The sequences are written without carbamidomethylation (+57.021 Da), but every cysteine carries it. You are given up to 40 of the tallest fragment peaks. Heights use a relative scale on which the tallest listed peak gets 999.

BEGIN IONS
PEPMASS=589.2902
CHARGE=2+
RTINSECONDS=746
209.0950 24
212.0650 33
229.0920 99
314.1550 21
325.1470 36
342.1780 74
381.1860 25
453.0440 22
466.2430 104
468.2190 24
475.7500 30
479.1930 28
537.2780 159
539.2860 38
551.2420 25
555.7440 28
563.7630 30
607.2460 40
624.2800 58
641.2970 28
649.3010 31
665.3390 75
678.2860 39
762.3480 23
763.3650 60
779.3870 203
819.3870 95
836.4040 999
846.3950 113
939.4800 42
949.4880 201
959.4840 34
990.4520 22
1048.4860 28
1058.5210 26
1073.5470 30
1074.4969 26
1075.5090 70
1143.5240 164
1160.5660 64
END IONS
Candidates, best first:
- NNIGNQAYQR | near certain, 99%
Mods: none; Molecular formula: C48H76N18O17; Monoisotopic mass: 1176.5636 Da; Precursor mass error: +1.9 ppm; Matched intensity: 64%; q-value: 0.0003; Measured neutral mass: 1176.566 Da
Annotation:
- 212.0650: b2-NH3
- 229.0920: b2
- 342.1780: b3
- 381.1860: b4-H2O
- 466.2430: y3
- 537.2780: y4
- 624.2800: b6-NH3
- 641.2970: b6
- 665.3390: y5
- 762.3480: y6-NH3
- 779.3870: y6
- 836.4040: y7
- 949.4880: y8

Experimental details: Species: Flavobacterium johnsoniae. Peptides were produced with trypsin as the protease. Mass spectrometer used: timsTOF Pro.